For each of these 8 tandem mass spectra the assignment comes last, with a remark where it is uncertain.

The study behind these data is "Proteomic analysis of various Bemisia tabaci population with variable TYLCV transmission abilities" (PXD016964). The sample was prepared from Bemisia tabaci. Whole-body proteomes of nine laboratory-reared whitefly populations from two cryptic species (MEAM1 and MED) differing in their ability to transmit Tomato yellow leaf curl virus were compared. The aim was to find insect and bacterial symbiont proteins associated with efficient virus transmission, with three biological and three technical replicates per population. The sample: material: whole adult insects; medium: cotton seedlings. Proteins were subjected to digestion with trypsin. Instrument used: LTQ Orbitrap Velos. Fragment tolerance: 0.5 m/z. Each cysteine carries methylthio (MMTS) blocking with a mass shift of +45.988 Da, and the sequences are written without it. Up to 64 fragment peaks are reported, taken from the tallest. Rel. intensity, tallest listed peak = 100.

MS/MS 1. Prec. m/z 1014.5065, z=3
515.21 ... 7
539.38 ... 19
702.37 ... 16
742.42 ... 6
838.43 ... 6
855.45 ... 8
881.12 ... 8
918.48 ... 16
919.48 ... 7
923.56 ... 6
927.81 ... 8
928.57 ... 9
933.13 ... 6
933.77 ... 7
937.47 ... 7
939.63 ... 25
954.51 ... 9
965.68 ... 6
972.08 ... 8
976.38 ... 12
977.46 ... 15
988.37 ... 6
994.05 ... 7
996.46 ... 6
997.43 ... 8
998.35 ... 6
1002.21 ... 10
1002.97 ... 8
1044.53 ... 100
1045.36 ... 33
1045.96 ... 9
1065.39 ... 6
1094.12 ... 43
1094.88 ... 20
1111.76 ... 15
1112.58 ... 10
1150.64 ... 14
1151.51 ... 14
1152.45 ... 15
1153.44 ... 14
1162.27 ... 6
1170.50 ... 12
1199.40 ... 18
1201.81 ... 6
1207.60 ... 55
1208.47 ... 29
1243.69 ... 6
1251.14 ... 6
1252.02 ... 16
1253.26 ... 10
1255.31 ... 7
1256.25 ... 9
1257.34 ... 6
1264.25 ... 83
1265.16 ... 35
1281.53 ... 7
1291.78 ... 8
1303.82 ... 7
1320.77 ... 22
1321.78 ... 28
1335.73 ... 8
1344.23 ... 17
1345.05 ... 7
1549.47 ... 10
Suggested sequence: no confident match

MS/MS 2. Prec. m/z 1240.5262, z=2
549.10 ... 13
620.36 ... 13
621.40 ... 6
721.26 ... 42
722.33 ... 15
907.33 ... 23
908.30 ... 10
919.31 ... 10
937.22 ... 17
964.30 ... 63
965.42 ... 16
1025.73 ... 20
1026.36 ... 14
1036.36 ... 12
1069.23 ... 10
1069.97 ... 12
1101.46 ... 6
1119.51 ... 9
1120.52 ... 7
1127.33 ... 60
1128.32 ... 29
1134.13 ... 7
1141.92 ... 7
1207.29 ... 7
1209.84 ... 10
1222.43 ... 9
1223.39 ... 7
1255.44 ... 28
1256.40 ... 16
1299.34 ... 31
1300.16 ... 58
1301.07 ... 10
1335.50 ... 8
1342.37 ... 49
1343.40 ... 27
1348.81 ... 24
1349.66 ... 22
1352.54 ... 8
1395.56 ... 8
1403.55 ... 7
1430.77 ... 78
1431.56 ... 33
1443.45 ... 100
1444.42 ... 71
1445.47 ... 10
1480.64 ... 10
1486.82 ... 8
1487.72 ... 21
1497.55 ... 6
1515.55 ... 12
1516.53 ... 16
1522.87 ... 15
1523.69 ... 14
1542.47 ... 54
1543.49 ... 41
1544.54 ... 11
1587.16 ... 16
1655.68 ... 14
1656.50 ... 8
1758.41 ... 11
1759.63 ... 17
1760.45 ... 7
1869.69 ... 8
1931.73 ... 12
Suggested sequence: LVESPCCIVTSQYGWTANMER via the M+1 peak (0.80) or LVESPCCIVTSQ[Deamidated]YGWTANMER (0.05) or something unlisted (0.15)
Matched peaks for the leading candidate:
549.10 → y4
620.36 → y5
621.40 → y5+i
721.26 → y6
722.33 → y6+i
907.33 → y7
908.30 → y7+i
919.31 → b8-H2O
937.22 → b8
964.30 → y8
965.42 → y8+i
1025.73 → y17^2
1036.36 → b9
1069.23 → y18^2
1127.33 → y9
1128.32 → y9+i
1134.13 → y19^2
1207.29 → b11-NH3
1255.44 → y10
1256.40 → y10+i
1335.50 → b12-NH3
1342.37 → y11
1343.40 → y11+i
1352.54 → b12
1443.45 → y12
1444.42 → y12+i
1497.55 → b13-H2O
1515.55 → b13
1542.47 → y13
1543.49 → y13+i
1655.68 → y14
1656.50 → y14+i
1758.41 → b15

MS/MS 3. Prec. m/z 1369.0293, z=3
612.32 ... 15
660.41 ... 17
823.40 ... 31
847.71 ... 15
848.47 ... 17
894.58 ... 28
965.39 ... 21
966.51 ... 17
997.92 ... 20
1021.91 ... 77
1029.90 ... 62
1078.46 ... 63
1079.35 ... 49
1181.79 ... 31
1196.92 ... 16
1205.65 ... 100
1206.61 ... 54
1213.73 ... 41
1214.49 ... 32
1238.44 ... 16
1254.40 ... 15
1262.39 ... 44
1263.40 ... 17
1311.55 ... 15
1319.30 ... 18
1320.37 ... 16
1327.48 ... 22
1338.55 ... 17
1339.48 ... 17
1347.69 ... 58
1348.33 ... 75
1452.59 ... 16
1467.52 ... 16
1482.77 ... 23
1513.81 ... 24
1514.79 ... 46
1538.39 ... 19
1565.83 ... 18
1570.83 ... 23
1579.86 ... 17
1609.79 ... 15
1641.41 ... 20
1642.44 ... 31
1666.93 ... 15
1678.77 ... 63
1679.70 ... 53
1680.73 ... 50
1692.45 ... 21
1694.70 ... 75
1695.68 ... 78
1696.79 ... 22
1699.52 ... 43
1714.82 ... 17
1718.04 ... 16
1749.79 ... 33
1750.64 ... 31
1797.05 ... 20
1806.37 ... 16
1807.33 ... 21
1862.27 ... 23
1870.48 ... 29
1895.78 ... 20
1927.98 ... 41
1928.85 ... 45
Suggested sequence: HLDQLTDAAIM[Oxidation]ELN[Deamidated]LPTGIPFVYELDENFKPVVSMK (0.40) or HLDQLTDAAIMELN[Deamidated]LPTGIPFVYELDENFKPVVSM[Oxidation]K (0.25) or HLDQLTDAAIM[Oxidation]ELNLPTGIPFVYELDENFKPVVSMK via the M+1 peak (0.10) or something unlisted (0.25)
Matched peaks for the leading candidate:
660.41 → y6
823.40 → b7
848.47 → b15^2
965.39 → b9
1078.46 → b10 or y18^2
1181.79 → b31^3
1205.65 → y21^2
1262.39 → y22^2
1467.52 → b13
1570.83 → y27^2
1678.77 → b15-NH3
1679.70 → b15-NH3+i
1699.52 → y30^2
1714.82 → b30-NH3^2 or b30-H2O^2
1749.79 → y31^2
1806.37 → y32^2
1870.48 → y33^2
1927.98 → y34^2

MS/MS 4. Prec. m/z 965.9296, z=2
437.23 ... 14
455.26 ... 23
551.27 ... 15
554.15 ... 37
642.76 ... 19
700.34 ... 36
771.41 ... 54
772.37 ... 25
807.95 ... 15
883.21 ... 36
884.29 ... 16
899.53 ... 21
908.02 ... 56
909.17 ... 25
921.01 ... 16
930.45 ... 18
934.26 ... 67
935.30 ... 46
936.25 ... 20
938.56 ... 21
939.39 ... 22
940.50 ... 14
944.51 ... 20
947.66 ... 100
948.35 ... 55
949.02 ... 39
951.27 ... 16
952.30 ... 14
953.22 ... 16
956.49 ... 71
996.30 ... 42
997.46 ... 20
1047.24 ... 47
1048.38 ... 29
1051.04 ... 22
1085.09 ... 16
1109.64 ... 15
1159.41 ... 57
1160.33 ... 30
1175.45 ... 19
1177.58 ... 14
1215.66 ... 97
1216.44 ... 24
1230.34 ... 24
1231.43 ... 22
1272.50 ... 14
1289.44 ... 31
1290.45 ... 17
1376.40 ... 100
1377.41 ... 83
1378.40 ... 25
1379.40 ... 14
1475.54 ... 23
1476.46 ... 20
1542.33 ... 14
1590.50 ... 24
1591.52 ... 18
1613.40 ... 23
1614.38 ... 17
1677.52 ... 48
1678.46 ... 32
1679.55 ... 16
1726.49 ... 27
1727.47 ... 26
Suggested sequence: DHSDVSNQLYACYAIGK via the M+1 peak (0.99)
Mods: only the fixed ones
Calculated mass: 1928.8397 Da
Protein match: Vacuolar proton pump subunit B (BEMITA_LOCUS14145, A0A7S5HG76)
Protein positions: 400-416
Organism: Bemisia tabaci
Matched peaks:
455.26 → b4
551.27 → y5
554.15 → b5
700.34 → y6
771.41 → y7
772.37 → y7+i
883.21 → b8
884.29 → b8+i
908.02 → y16^2
934.26 → y8
935.30 → y8+i
956.49 → p-H2O^2
996.30 → b9
997.46 → b9+i
1047.24 → y9
1048.38 → y9+i
1159.41 → b10
1160.33 → b10+i
1175.45 → y10
1230.34 → b11
1231.43 → b11+i
1272.50 → y11-NH3
1289.44 → y11
1290.45 → y11+i
1376.40 → y12
1377.41 → y12+i
1475.54 → y13
1476.46 → y13+i
1542.33 → b13
1590.50 → y14
1591.52 → y14+i
1613.40 → b14
1614.38 → b14+i
1677.52 → y15
1678.46 → y15+i
1726.49 → b15
1727.47 → b15+i

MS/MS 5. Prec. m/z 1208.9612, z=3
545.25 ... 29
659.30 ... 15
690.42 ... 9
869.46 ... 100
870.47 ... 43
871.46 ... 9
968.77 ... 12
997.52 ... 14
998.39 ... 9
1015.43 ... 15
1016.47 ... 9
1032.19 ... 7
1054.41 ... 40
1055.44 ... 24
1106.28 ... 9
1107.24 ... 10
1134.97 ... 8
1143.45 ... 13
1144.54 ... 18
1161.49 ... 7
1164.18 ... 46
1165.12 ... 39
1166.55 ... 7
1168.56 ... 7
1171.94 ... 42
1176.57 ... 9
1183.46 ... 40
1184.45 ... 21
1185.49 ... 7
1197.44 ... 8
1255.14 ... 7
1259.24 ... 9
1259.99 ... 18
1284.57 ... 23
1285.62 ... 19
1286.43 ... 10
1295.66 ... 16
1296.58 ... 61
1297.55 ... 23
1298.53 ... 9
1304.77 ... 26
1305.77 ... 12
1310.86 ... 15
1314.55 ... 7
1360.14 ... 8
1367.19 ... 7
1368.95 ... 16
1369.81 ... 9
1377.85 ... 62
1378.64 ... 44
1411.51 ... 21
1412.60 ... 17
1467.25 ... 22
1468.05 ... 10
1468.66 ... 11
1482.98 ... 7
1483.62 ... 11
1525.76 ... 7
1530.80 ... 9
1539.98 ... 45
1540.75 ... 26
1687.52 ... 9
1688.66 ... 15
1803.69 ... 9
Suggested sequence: VFNGSGKPIDKGPPILAEDYLDIEGQPINPWSR via the M+2 peak (0.85) or something unlisted (0.15)
Mods: none
Calculated mass: 3621.8467 Da
Protein match: Vacuolar proton pump subunit B (BEMITA_LOCUS14145, A0A7S5HG76)
Protein positions: 116-148
Organism: Bemisia tabaci
Matched peaks:
545.25 → y4
659.30 → y5
869.46 → y7
870.47 → y7+i
968.77 → b19^2
997.52 → y8
1015.43 → b10
1016.47 → b10+i
1054.41 → y9
1055.44 → y9+i
1143.45 → b11
1164.18 → b22^2
1166.55 → y10-NH3
1183.46 → y10
1184.45 → y10+i
1295.66 → y23-H2O^2
1296.58 → y11
1304.77 → y23^2 or b25-H2O^2
1377.85 → b26^2
1411.51 → y12
1412.60 → y12+i
1467.25 → y26^2
1482.98 → b28^2
1530.80 → b29-H2O^2
1539.98 → b29^2
1688.66 → y31^2

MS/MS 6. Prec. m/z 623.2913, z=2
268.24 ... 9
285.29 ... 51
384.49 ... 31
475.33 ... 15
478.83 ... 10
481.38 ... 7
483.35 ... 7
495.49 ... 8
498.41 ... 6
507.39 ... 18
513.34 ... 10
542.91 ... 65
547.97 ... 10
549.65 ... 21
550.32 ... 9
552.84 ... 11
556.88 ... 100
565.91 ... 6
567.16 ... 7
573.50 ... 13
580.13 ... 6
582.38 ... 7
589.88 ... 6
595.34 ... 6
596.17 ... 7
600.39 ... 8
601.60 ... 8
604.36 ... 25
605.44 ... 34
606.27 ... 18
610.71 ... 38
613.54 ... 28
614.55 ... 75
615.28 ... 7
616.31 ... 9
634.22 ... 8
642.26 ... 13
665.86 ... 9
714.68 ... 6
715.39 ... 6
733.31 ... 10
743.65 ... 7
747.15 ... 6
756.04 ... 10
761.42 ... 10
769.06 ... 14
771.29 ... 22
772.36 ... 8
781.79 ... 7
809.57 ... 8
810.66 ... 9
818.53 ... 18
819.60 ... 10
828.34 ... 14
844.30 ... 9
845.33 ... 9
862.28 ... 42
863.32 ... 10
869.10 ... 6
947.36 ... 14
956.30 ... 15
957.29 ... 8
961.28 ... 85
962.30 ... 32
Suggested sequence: FHVEEEGKGVD (0.99)
Mods: none
Calculated mass: 1244.5673 Da
Protein match: Phosphoglycerate kinase (BEMITA_LOCUS3246, A0A7S5HFZ0)
Protein positions: 122-132
Organism: Bemisia tabaci
Peptide ends: one end was not made by the enzyme
Matched peaks:
285.29 → b2
475.33 → y5
481.38 → y9^2
513.34 → b4
556.88 → b10^2
604.36 → y6
614.55 → p-H2O^2
642.26 → b5
715.39 → y7-H2O
733.31 → y7
771.29 → b6
772.36 → b6+i
828.34 → b7
844.30 → y8-H2O
862.28 → y8
863.32 → y8+i
956.30 → b8
957.29 → b8+i
961.28 → y9
962.30 → y9+i

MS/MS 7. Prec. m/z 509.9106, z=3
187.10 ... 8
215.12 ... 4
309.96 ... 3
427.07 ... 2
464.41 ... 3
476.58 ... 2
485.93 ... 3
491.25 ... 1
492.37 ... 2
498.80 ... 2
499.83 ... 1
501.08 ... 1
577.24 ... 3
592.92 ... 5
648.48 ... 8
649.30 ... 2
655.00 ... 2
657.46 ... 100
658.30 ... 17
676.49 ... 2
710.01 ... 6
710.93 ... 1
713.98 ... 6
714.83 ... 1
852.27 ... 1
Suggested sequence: TLEDELEVIEGMK with a sodium ion in place of a proton (+21.982 Da) (unlocalised) (0.90)
Protein match: Heat shock protein 60 (BEMITA_LOCUS8461, A0A7S5HG04)
Protein positions: 204-216
Organism: Bemisia tabaci
Matched peaks:
187.10 → a2
215.12 → b2
464.41 → y4
577.24 → y5
592.92 → y10^2
648.48 → y11-H2O^2
657.46 → y11^2
713.98 → y12^2
852.27 → b7

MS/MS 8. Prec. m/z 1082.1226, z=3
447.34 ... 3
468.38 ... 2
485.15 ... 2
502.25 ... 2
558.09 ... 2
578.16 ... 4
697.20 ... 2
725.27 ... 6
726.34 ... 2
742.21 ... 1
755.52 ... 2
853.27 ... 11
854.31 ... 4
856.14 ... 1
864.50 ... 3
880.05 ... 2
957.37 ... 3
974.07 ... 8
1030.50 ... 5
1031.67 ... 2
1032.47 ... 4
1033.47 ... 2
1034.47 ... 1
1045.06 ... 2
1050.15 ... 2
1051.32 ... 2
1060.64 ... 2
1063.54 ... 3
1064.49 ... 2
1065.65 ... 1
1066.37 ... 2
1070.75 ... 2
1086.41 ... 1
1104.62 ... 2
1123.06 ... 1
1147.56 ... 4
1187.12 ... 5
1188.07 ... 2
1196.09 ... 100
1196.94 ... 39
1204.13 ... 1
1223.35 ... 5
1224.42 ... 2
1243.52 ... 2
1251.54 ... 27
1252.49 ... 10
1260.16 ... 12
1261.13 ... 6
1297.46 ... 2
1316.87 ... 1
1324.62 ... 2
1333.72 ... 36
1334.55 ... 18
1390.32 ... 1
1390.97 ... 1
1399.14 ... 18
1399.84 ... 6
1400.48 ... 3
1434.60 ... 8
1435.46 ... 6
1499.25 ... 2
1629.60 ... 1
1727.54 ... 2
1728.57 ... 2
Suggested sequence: CPEAMFQPSFLGMESCGIHETTYNSIMK via the M+1 peak (0.99)
Mods: only the fixed ones
Calculated mass: 3242.3383 Da
Protein match: Actin (BEMITA_LOCUS4524, A0A9P0A6I0)
Protein positions: 258-285
Organism: Bemisia tabaci
Matched peaks:
447.34 → b4
578.16 → b5
725.27 → b6
726.34 → b6+i
853.27 → b7
854.31 → b7+i
957.37 → y8
974.07 → y17^2
1030.50 → y18^2
1147.56 → y20^2
1187.12 → y21-H2O^2
1196.09 → y21^2
1223.35 → y10
1224.42 → y10+i
1251.54 → y22-NH3^2 or y22-H2O^2
1260.16 → y22^2
1324.62 → y23-H2O^2
1333.72 → y23^2
1399.14 → y24^2
1434.60 → y25^2
1499.25 → y26^2